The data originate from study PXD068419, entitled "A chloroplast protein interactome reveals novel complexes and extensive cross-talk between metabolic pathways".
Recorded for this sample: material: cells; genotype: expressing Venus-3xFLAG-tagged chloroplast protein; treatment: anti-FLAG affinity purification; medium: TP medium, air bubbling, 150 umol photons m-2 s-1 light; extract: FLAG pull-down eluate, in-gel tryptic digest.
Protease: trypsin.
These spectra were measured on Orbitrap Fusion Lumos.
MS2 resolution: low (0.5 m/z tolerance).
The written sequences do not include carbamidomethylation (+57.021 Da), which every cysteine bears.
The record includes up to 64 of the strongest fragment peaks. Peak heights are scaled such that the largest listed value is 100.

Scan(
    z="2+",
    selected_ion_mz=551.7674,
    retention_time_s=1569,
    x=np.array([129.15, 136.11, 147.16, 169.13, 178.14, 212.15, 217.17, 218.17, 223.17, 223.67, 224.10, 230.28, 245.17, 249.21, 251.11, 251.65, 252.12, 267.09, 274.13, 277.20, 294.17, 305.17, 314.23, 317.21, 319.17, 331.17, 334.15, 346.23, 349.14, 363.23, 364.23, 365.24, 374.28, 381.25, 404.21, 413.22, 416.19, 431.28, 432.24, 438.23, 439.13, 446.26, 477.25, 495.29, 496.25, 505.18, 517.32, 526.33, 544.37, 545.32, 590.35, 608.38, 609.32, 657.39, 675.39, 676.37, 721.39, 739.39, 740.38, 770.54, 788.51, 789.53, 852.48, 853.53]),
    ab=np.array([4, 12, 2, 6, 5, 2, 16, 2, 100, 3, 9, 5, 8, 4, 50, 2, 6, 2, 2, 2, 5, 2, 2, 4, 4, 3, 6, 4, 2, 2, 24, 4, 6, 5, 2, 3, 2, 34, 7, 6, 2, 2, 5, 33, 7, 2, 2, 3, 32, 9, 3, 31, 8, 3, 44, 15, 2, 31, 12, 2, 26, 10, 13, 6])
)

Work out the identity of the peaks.
- 147.16: y1
- 294.17: y2
- 381.25: y3
- 438.23: y4
- 608.38: y6
- 739.39: y7
- 852.48: y8
- 251.11: b2
- 364.23: b3
- 129.15: y1-H2O
- 277.20: y2-NH3
- 721.39: y7-H2O
- 346.23: b3-H2O
- 223.17: a2
- 495.29: y5 or b4
- 136.11: imm Y
- 365.24: b3 isotope
- 439.13: y4 isotope
- 609.32: y6 isotope
- 740.38: y7 isotope
- 853.53: y8 isotope

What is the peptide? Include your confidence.
SYIMLGGSM[+15.9949]K, 0.99

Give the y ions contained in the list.
y1, y2, y3, y4, y6, y7 and y8.

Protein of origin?
CHRD domain-containing protein (CHLRE_12g533150v5, A8IVS3), residues 77 to 86.

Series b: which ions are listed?
b2 and b3.

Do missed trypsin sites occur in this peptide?
No site was missed.